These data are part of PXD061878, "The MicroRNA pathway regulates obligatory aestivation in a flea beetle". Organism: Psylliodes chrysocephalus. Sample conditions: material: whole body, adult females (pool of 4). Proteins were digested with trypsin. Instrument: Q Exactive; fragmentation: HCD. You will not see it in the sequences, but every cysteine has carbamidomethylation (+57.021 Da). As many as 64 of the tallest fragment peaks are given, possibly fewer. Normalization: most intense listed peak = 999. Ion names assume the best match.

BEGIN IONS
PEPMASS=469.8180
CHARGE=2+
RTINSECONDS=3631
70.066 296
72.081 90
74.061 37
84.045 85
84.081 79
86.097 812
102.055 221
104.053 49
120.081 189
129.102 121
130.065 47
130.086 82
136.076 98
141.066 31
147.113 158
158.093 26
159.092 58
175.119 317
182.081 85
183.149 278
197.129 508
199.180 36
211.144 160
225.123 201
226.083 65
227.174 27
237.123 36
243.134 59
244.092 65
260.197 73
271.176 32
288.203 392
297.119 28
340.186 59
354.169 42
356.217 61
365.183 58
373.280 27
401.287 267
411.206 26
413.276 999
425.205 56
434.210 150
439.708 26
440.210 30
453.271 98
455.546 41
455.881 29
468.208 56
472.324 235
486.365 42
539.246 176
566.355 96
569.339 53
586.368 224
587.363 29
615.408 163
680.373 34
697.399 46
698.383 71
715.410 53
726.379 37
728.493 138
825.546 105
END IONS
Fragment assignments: 147.11 is y1, 260.20 is y2, 373.28 is y3, 486.37 is y4, 615.41 is y5, 728.49 is y6, 825.55 is y7, 413.28 is y7^2, 211.14 is b2, 453.27 is b4, 566.36 is b5, 129.10 is y1-H2O, 130.09 is y1-NH3, 183.15 is a2, 199.18 is int LI-CO, 225.12 is int IE-H2O, 227.17 is int LI, 243.13 is int IE, 340.19 is int PIE, 356.22 is int IEL, 70.07 is immonium P, 84.05 is immonium E-H2O, 84.08 is immonium K-NH3, 86.10 is immonium L/I, 102.06 is immonium E
Assignment: LPIELILK
Conf.: 0.99
Modifications: none
Calculated mass: 937.6212 Da
Precursor mass error: +0.3 ppm
Bonds covered: 7 of 7
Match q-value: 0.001
Protein's organism: Psylliodes chrysocephalus
Precursor neutral mass: 937.621 Da
Order not fixed by the main ion series: none